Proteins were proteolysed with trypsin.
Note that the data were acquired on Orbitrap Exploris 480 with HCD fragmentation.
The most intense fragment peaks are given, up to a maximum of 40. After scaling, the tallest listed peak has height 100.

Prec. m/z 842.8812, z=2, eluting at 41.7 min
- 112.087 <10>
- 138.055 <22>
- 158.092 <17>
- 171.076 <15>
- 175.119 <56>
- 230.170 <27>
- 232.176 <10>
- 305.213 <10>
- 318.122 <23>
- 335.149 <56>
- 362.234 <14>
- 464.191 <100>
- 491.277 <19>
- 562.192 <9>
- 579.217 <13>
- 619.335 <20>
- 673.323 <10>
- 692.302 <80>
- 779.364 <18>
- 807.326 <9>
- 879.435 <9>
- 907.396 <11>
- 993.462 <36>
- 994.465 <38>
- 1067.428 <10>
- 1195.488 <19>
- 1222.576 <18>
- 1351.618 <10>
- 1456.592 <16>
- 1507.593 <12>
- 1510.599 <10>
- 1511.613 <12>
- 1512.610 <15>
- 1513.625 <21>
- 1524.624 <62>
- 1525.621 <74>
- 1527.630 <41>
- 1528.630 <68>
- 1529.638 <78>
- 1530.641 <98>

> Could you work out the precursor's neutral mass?
1683.748 Da, which is the difference m/z − 1.00728 multiplied by 2.

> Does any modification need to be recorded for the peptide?
Yes, namely a TMTpro tag on the N-terminus, carbamidomethylation on C4 and carbamidomethylation on C10.

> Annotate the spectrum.
175.12 (y1+), 335.15 (y2+), 464.19 (y3+), 579.22 (y4+), 692.30 (y5+), 807.33 (y6+), 362.23 (b1+), 491.28 (b2+), 619.34 (b3+), 779.36 (b4+), 993.46 (b6+), 158.09 (y1-NH3+), 318.12 (y2-NH3+), 562.19 (y4-NH3+), 112.09 (imm R-NH3), 305.21 (cleaved tag), 994.47 (b6+ 13C)

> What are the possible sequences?
* [+304.2071]-GEQC[+57.0215]VDIDEC[+57.0215]R, very high

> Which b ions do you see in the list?
b1, b2, b3, b4 and b6.

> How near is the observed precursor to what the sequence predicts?
Compared with the calculated m/z (842.8831), the error amounts to -2.3 ppm.

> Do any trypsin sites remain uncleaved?
No, none.

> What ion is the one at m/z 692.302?
The ion observed at m/z 692.302 is y5+. It represents the last 5 residues (IDECR), charge 1+.